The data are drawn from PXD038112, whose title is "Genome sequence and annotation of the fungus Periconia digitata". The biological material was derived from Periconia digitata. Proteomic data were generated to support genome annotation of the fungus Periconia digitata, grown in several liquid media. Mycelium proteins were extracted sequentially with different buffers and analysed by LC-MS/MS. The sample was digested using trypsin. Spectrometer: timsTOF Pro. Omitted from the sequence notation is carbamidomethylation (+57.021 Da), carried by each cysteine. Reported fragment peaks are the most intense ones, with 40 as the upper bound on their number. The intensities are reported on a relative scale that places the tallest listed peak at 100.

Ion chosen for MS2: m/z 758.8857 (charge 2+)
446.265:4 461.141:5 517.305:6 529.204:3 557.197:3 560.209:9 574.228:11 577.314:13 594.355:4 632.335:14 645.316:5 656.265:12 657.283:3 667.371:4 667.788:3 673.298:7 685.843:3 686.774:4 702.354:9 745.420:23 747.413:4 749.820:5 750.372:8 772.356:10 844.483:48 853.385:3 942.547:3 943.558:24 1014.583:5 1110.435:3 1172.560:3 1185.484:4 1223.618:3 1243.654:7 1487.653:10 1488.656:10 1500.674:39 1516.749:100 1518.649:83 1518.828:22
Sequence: LCDNAVVLDATGIR (0.99)
Precursor neutral mass: 1515.757 Da
Specificity: one end was not made by the enzyme
Explained peaks: {"446.265": "y4", "461.141": "int. CDNA", "517.305": "y5", "557.197": "b5-NH3", "574.228": "b5", "632.335": "y6", "656.265": "b6-NH3", "673.298": "b6", "702.354": "y13++", "745.420": "y7", "750.372": "p-NH3++", "772.356": "b7", "844.483": "y8", "943.558": "y9", "1014.583": "y10", "1172.560": "b11", "1243.654": "y12"}